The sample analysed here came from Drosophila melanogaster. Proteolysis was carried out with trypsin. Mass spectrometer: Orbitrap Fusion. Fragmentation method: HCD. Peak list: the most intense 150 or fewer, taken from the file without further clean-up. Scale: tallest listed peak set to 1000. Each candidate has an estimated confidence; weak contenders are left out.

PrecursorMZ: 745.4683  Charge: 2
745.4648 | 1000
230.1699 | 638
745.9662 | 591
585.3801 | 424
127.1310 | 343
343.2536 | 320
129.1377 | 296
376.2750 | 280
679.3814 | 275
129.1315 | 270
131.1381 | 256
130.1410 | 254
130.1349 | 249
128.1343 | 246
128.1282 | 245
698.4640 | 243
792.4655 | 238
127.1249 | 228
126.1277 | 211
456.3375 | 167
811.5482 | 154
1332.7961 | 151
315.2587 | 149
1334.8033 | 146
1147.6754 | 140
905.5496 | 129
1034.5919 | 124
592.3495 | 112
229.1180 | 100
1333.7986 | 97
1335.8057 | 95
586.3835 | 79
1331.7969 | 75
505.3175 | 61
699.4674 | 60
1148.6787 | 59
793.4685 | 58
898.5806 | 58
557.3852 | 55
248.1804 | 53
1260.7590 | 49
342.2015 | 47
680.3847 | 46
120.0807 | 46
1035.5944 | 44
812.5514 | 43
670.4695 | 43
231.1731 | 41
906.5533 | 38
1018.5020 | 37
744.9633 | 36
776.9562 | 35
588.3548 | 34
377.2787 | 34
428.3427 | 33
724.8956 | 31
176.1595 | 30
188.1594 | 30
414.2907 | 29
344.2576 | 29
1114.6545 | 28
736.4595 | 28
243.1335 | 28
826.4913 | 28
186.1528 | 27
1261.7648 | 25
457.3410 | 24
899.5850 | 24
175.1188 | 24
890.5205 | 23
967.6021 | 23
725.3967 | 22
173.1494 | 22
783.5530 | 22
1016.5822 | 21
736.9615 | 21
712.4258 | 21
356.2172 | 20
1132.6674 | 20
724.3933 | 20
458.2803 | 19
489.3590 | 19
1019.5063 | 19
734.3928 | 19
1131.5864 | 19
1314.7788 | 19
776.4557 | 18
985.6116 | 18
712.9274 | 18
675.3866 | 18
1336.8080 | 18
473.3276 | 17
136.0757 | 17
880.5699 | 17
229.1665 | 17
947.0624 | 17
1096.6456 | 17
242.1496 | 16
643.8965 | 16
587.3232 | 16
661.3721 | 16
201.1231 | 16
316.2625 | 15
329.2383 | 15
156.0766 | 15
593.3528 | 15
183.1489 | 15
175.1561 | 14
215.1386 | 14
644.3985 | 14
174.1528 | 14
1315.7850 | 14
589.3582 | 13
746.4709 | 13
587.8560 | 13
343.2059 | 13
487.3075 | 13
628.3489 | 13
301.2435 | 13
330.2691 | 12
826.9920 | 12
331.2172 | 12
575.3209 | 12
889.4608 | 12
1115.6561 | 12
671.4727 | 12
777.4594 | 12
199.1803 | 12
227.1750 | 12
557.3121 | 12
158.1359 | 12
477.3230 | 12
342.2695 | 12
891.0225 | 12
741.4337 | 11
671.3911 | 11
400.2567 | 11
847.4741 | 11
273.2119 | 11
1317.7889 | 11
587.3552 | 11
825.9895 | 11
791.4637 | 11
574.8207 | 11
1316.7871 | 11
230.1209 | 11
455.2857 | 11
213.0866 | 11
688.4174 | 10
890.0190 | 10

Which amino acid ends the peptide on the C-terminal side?
Lysine, K.

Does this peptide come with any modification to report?
Modified: yes (a TMT 6/10/11-plex tag on the N-terminus and a TMT 6/10/11-plex tag on K9).

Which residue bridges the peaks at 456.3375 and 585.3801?
Gap: 129.0426 | Match: glutamate (E) | Residue mass: 129.0426

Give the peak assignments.
  376.2750 y1 +K[TMT6plex]
  505.3175 y2 +E
  592.3495 y3 +S
  679.3814 y4 +S
  792.4655 y5 +I
  905.5496 y6 +I
  1034.5919 y7 +E
  1147.6754 y8 +L
  343.2536 b1 +[TMT6plex]-L
  456.3375 b2 +L
  585.3801 b3 +E
  698.4640 b4 +I
  811.5482 b5 +I
  898.5806 b6 +S
  985.6116 b7 +S
  1114.6545 b8 +E
  487.3075 y2-H2O
  575.3209 y3-NH3
  661.3721 y4-H2O
  1016.5822 y7-H2O
  880.5699 b6-H2O
  967.6021 b7-H2O
  1096.6456 b8-H2O
  315.2587 a1
  428.3427 a2
  557.3852 a3
  670.4695 a4
  783.5530 a5
  736.4595 precursor-H2O^2
  745.4648 precursor^2
  199.1803 int. II-CO
  201.1231 int. IS
  215.1386 int. LE-CO
  227.1750 int. II
  243.1335 int. LE
  356.2172 int. LEI
  230.1699 whole tag
  126.1277 reporter ion
  127.1249 reporter ion
  127.1310 reporter ion
  128.1282 reporter ion
  128.1343 reporter ion
  129.1315 reporter ion
  129.1377 reporter ion
  130.1349 reporter ion
  130.1410 reporter ion
  131.1381 reporter ion
  231.1731 whole tag iso1
  316.2625 a1 iso1
  344.2576 b1 iso1
  377.2787 y1 iso1
  457.3410 b2 iso1
  586.3835 b3 iso1
  593.3528 y3 iso1
  671.4727 a4 iso1
  680.3847 y4 iso1
  699.4674 b4 iso1
  736.9615 precursor-H2O^2 iso1
  745.9662 precursor^2 iso1
  746.4709 precursor^2 iso2
  793.4685 y5 iso1
  812.5514 b5 iso1
  899.5850 b6 iso1
  906.5533 y6 iso1
  1035.5944 y7 iso1
  1115.6561 b8 iso1
  1148.6787 y8 iso1

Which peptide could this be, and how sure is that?
[TMT6plex]-LLEIISSEK[TMT6plex]
Estimated confidence: 99%

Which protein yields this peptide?
Karst, isoform E (kst, A8JNJ6), residues 112 to 120.

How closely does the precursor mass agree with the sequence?
Compared with the calculated m/z (745.4657), the error amounts to +3.5 ppm.

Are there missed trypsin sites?
No missed cleavages.